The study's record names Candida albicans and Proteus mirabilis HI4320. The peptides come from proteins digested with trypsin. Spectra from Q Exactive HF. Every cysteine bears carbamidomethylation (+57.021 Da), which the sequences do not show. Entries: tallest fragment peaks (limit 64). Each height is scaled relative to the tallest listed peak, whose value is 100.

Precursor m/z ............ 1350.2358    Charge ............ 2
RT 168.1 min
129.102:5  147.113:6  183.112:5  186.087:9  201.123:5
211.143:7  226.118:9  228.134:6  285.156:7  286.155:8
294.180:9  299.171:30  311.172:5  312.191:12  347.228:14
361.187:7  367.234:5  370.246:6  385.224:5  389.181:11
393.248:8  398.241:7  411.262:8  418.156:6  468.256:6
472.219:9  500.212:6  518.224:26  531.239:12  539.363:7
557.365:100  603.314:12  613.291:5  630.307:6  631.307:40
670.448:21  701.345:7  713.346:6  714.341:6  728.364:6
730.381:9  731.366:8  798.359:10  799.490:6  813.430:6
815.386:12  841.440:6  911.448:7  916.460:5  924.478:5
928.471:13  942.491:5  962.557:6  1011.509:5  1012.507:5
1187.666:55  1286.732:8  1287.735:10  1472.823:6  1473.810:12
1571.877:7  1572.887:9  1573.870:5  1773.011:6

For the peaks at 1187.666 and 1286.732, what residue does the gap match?
The two peaks differ by 99.066; this matches valine (V), residue mass 99.068.

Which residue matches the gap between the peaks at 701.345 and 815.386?
Measured gap 114.041 versus residue mass 114.043: a match to asparagine (N).

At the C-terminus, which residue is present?
Lysine, symbol K.

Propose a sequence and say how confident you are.
IGQVSSENITVVWVPGAYELPLTVK (high, 99%)

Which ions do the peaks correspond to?
ion	m/z
y1-H2O	129.102
y1	147.113
int. TV-H2O	183.112
int. GQ	186.087
int. TV	201.123
int. LP	211.143
int. PGA	226.118
int. QV	228.134
int. GQV	285.156
int. VW	286.155
int. PLT-H2O	294.180
b3	299.171
int. PLT	312.191
y3	347.228
a4	370.246
int. VVW	385.224
int. PGAY	389.181
b4	398.241
int. PLTV	411.262
int. SSEN	418.156
int. PGAYE	518.224
y5	557.365
int. PGAYEL	631.307
y6	670.448
b7	701.345
b8-NH3	798.359
y7	799.490
b8	815.386
b9-NH3	911.448
b9	928.471
y8	962.557
b10-H2O	1011.509
b10-H2O isotope	1012.507
y11	1187.666
y12	1286.732
y12 isotope	1287.735
y13	1472.823
y14	1571.877
y14 isotope	1572.887

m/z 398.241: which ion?
You are looking at b4 at m/z 398.241, which corresponds to the first 4 residues (IGQV), charge 1+.

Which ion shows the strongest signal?
m/z 557.365 is y5: the last 5 residues (PLTVK), charge 1+.

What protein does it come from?
6,7-dimethyl-8-ribityllumazine synthase (ribH, B4EU19, Proteus mirabilis), residues 41 to 65.

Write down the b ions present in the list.
b3, b4, b7, b8 and b9.